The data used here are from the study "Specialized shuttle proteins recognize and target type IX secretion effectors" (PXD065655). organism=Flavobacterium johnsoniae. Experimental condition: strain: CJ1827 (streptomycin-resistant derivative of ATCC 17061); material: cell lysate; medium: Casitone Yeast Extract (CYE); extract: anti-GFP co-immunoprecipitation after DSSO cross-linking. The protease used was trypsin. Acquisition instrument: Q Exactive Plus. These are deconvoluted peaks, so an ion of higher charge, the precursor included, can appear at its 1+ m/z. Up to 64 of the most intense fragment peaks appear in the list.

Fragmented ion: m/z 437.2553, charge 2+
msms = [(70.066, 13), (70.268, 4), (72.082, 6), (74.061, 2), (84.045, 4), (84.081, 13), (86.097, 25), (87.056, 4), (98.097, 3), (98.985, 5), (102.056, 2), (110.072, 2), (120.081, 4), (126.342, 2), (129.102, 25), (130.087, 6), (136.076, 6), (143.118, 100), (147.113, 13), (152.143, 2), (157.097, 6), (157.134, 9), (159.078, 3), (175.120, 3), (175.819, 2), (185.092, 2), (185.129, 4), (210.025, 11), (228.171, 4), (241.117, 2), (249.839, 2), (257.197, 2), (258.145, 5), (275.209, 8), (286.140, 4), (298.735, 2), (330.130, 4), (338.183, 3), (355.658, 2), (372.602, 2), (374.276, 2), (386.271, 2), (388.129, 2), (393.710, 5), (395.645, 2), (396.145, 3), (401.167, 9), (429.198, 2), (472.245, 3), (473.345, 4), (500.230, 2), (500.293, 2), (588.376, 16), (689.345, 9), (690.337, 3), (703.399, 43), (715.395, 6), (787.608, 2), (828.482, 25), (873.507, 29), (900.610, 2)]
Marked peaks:
147.113,y1
275.209,y2
374.276,y3
473.345,y4
588.376,y5
703.399,y6
286.140,b2
401.167,b3
129.102,y1-H2O
130.087,y1-NH3
257.197,y2-H2O
143.118,a1
258.145,a2
873.507,precursor
228.171,VK internal
330.130,DDV internal
429.198,DDVV internal
72.082,Imm-V
84.081,Imm-K-NH3
86.097,Imm-L/I
Peptide candidates:
- (cam)-LDDVVKK [highly likely]
Modifications: carbamidomethylation on the N-terminus
Elemental formula: C38H68N10O13
Bond coverage: 6 of 6
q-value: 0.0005
Stretches of unproven order: none